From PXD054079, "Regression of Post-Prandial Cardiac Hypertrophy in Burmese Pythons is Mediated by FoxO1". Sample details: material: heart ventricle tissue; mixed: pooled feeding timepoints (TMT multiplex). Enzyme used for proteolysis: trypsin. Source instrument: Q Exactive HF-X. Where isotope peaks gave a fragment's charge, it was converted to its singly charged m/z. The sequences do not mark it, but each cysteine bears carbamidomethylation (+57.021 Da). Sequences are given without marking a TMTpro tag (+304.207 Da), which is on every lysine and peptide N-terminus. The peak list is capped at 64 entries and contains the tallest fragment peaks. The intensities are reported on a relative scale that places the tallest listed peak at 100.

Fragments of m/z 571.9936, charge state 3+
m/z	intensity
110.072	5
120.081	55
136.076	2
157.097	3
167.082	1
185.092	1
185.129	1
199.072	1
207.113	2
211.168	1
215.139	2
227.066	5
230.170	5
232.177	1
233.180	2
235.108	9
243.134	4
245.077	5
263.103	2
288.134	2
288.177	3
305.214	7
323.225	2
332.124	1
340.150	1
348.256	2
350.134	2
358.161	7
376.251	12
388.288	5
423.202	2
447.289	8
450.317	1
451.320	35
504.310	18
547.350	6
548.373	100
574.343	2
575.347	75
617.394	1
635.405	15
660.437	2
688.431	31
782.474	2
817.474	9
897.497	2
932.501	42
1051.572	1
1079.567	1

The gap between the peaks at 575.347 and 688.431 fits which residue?
It works out to 113.084, which fits leucine or isoleucine (L/I) (residue mass 113.084).

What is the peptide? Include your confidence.
* AAGALEDFSPK [very strong, 99%]

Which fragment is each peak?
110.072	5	?
120.081	55	Imm-F
136.076	2	?
157.097	3	int(SP-28)
167.082	1	int(SP-18)
185.092	1	int(SP)
185.129	1	int(AL)
199.072	1	?
207.113	2	int(FS-28)
211.168	1	?
215.139	2	int(LE-28)
227.066	5	int(ED-18)
230.170	5	?
232.177	1	?
233.180	2	?
235.108	9	int(FS)
243.134	4	int(LE)
245.077	5	int(ED)
263.103	2	int(DF)
288.134	2	?
288.177	3	?
305.214	7	whole tag
323.225	2	?
332.124	1	int(DFS-18)
340.150	1	int(LED-18)
348.256	2	a1
350.134	2	int(DFS)
358.161	7	int(LED)
376.251	12	b1
388.288	5	?
423.202	2	?
447.289	8	b2
450.317	1	?
451.320	35	y1
504.310	18	b3
547.350	6	a4
548.373	100	y2
574.343	2	?
575.347	75	b4
617.394	1	y3-18
635.405	15	y3
660.437	2	a5
688.431	31	b5
782.474	2	y4
817.474	9	b6
897.497	2	y5
932.501	42	b7
1051.572	1	a8
1079.567	1	b8

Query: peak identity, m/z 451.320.
At m/z 451.320: y1, corresponding to the last residue (K), charge 1+.